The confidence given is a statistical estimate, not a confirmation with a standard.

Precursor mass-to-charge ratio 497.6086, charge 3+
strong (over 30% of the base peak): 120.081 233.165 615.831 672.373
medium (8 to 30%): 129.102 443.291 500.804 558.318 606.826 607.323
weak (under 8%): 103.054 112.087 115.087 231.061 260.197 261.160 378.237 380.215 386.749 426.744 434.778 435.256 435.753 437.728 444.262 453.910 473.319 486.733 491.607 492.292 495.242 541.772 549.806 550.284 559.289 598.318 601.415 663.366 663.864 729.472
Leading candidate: FLDDDRQKGRKL
Assignment confidence: 99%
Could also be: nothing close
Formula: C64H107N21O20
Calculated mass: 1489.8001 Da
Precursor mass error: +2.6 ppm
Bonds covered: 9 of 11
Organism: Homo sapiens
Observed mass: 1489.804 Da
Stretches of unproven order: G9-R10, K11-L12
Fragment ions:
ion	m/z
y2 +KL	260.197
y4 +GR	473.319
y5 +K	601.415
y6 +Q	729.472
y7^2+ +R	443.291
y8^2+ +D	500.804
y9^2+ +D	558.318
y10^2+ +D	615.831
y11^2+ +L	672.373
b2 +FL	261.160
y7-NH3^2+	434.778
y8-NH3^2+	492.292
y9-NH3^2+	549.806
y10-H2O^2+	606.826
y10-NH3^2+	607.323
y11-H2O^2+	663.366
y11-NH3^2+	663.864
a2	233.165
prec-H2O^3+	491.607
int. DD	231.061
R-NH3 immonium	112.087
F immonium	120.081

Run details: Derived from Homo sapiens. The analysis was done without digesting the sample with a protease. The spectra come from Orbitrap Fusion, and fragmentation was by HCD.